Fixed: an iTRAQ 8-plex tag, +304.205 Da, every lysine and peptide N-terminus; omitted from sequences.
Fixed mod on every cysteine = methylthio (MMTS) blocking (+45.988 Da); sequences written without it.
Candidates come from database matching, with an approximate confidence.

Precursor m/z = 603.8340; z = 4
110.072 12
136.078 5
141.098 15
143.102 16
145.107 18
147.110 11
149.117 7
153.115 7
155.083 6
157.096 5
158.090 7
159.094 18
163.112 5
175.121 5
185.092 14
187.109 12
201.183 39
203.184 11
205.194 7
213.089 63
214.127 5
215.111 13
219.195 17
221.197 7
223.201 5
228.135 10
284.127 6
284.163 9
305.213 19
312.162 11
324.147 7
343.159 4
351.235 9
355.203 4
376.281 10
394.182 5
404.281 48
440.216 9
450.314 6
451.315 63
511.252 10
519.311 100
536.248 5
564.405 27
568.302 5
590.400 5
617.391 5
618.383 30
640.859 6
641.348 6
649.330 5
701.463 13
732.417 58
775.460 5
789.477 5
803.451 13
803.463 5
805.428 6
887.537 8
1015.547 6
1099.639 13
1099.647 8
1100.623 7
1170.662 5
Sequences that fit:
  VDVNAPDVQAPDWHLK | high, 99%
Mods: only the fixed ones
Precursor error: +0.4 ppm
Intensity explained: 66%
Backbone bonds with an ion: 12 of 15
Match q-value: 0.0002
Measured neutral mass: 2411.307 Da
Annotation: 110.072 H immonium; 159.094 W immonium; 185.092 PD-CO internal; 213.089 PD internal; 228.135 VQ internal; 284.127 APD internal; 305.213 cleaved tag; 324.147 WH internal; 343.159 DVQ internal; 351.235 y3++; 376.281 a1; 404.281 b1; 440.216 PDVQ internal; 451.315 y1; 511.252 PDVQA internal; 519.311 b2; 564.405 y2; 618.383 b3; 640.859 y8-H2O++; 641.348 y8-NH3++; 701.463 y3; 732.417 b4; 775.460 a5; 803.451 b5; 805.428 y11++; 887.537 y4; 1015.547 b7; 1099.639 y6; 1170.662 y7

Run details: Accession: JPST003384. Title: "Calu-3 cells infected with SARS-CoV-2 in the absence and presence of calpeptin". Organism: Homo sapiens. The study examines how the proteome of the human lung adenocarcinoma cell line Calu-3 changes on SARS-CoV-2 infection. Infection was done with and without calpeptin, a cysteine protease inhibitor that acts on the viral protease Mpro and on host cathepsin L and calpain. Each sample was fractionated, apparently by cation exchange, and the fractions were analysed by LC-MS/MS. Sample details: strain: Calu-3; material: cells. Protein cleavage by trypsin. Instrument for these spectra: TripleTOF 5600.